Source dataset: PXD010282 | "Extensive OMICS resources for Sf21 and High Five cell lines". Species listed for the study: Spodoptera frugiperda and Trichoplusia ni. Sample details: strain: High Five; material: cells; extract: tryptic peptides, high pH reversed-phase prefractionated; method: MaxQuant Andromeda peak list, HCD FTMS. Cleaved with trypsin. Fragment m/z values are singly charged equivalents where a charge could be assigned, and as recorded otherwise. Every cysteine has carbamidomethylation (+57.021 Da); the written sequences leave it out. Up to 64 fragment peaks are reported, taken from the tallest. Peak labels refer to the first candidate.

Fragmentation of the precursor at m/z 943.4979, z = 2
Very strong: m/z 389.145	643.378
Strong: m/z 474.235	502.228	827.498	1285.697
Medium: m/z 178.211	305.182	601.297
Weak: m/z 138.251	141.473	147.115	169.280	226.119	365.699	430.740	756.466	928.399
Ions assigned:
147.115: y1
305.182: y3
643.378: y6
756.466: y7
827.498: y8
1285.697: y12
389.145: b3
502.228: b4
601.297: b5
928.399: b8-H2O
474.235: a4
226.119: PQ internal
Peptide call: (pyro)-QYNLVDETIALPQISAK, very strong
PTMs: cyclisation to pyroglutamate on the N-terminus
Formula: C85H136N20O28
Cleavages seen: 8 of 16
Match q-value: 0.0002
Species: Trichoplusia ni
Precursor neutral mass: 1884.981 Da